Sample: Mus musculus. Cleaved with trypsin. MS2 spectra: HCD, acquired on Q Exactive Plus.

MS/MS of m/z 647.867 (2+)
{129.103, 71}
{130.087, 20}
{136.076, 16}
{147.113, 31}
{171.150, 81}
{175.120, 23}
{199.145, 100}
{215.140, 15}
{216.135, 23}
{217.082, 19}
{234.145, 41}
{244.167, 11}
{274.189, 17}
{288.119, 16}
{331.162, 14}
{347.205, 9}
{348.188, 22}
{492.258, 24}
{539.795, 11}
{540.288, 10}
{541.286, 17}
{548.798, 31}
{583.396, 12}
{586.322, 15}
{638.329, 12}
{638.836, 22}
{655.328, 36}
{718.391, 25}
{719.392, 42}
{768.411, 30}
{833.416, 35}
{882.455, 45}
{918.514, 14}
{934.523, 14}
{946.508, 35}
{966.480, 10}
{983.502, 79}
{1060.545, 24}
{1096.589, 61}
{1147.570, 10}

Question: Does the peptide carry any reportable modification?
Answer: No modifications to list.

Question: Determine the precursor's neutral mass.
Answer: 1293.719 Da, which is the difference m/z − 1.00728 multiplied by 2.

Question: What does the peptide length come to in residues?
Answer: A total of 12 residues.

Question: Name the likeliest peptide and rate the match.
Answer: VVITNLNGHTAR (prob. 0.99)

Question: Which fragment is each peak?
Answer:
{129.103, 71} n/a
{130.087, 20} n/a
{136.076, 16} n/a
{147.113, 31} n/a
{171.150, 81} a2
{175.120, 23} y1
{199.145, 100} b2
{215.140, 15} int IT
{216.135, 23} n/a
{217.082, 19} n/a
{234.145, 41} n/a
{244.167, 11} n/a
{274.189, 17} n/a
{288.119, 16} n/a
{331.162, 14} n/a
{347.205, 9} y3
{348.188, 22} n/a
{492.258, 24} y9^2+
{539.795, 11} y10-H2O^2+
{540.288, 10} y10-NH3^2+
{541.286, 17} y5
{548.798, 31} y10^2+
{583.396, 12} n/a
{586.322, 15} n/a
{638.329, 12} n/a
{638.836, 22} n/a
{655.328, 36} y6
{718.391, 25} n/a
{719.392, 42} n/a
{768.411, 30} y7
{833.416, 35} n/a
{882.455, 45} y8
{918.514, 14} n/a
{934.523, 14} n/a
{946.508, 35} n/a
{966.480, 10} y9-NH3
{983.502, 79} y9
{1060.545, 24} n/a
{1096.589, 61} y10
{1147.570, 10} n/a
Likely co-fragmented peptide: LREYEAALNSK (2+, m/z 647.35): y1 147.113, y2 234.145, y3 348.188, b7 833.416, b8 946.508, b9 1060.545, b10 1147.570